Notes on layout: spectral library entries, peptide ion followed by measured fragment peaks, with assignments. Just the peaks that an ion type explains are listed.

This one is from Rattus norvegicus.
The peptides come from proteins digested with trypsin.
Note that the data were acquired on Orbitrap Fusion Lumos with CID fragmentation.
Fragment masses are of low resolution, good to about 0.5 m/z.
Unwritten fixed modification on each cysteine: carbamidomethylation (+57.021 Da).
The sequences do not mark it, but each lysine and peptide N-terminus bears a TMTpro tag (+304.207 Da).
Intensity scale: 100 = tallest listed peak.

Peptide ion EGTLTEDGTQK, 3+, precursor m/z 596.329
[451.39, 100] y1
[452.38, 14] y1 M+1
[459.36, 16] b6-H2O^2+
[554.54, 16] b8^2+
[562.45, 8] y2-NH3
[564.46, 27] a3
[579.55, 43] y2
[580.59, 13] y2 M+1
[590.49, 30] parent-H2O^3+
[604.68, 19] b9^2+
[660.01, 34] b10-H2O^2+
[669.06, 45] b10^2+
[705.44, 20] b4
[806.55, 20] b5
[807.64, 10] b5 M+1
[935.54, 14] b6
[1050.51, 9] b7
Chance of being right: 0.99